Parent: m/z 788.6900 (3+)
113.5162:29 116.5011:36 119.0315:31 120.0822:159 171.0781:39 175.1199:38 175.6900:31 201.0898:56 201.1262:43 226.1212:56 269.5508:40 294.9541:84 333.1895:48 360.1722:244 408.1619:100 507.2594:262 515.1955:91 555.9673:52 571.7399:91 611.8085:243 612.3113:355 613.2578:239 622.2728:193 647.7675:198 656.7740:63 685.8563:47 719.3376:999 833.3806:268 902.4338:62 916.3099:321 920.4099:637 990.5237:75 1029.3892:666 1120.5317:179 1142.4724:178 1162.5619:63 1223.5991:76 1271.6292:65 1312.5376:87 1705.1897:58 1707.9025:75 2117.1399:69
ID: TTASHSC(cam)GDLLTSLSNPDSSTGR
Confidence in the match: 0.90
Elemental formula: C93H154N30O40S; Calculated monoisotopic mass: 2363.0659 Da; Error: -7.5 ppm; Explained intensity: 40%; Source protein: Leucine-rich repeat-containing protein 36 (LRRC36, Q1X8D7); Measured neutral mass: 2363.048 Da; Order taken from the database: T1-T12, S13-L14, P17-D18, T21-G22
Annotated peaks: y1 +R (175.1199); y3 +TG (333.1895); y5 +SS (507.2594); y7 +PD (719.3376); y7 2+ (360.1722); y8 +N (833.3806); y9 +S (920.4099); y11 +SL (1120.5317); internal-SL (201.1262)

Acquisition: The sample analysed here came from Homo sapiens. Digestion protease: trypsin. The technique used to fragment the peptides was HCD.